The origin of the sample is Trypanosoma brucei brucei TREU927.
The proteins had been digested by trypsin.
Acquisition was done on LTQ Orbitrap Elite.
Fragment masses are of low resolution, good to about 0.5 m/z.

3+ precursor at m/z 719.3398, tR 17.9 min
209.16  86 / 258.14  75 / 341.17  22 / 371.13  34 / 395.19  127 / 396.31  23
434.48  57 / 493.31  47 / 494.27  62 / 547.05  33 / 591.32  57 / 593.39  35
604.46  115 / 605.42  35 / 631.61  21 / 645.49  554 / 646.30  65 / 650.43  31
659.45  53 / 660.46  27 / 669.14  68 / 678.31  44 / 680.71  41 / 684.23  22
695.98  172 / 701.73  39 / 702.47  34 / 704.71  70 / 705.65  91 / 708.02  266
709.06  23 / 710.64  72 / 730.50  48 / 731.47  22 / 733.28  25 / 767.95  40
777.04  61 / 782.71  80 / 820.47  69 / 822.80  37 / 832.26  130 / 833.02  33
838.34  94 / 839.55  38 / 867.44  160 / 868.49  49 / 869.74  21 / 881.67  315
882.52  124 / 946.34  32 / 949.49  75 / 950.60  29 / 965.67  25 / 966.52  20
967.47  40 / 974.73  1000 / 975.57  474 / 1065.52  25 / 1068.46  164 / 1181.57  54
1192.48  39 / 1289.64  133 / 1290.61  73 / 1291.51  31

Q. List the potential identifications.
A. AHWVVHHPGADESEWATAR 0.99

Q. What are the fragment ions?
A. 209.16 = b2+ | 395.19 = b3+ | 396.31 = b3+ M+1 | 494.27 = b4+ | 547.05 = b10++ | 593.39 = b5+ | 604.46 = y5+ or b11++ | 645.49 = y12++ | 695.98 = y18+++ | 702.47 = a6+ | 705.65 = y13-NH3++ | 730.50 = b6+ | 731.47 = b6+ M+1 | 777.04 = b14++ | 820.47 = y7+ | 832.26 = y15++ | 867.44 = b7+ | 868.49 = b7+ M+1 | 881.67 = y16++ | 949.49 = y8+ | 950.60 = y8+ M+1 | 974.73 = y17++ | 1192.48 = y11+ | 1289.64 = y12+ | 1290.61 = y12+ M+1

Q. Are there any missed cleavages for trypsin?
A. No missed sites.

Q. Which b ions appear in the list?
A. b2, b3, b4, b5, b6, b7, b10 and b14.

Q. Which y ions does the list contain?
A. y7, y8, y11, y12, y15, y16, y17 and y18.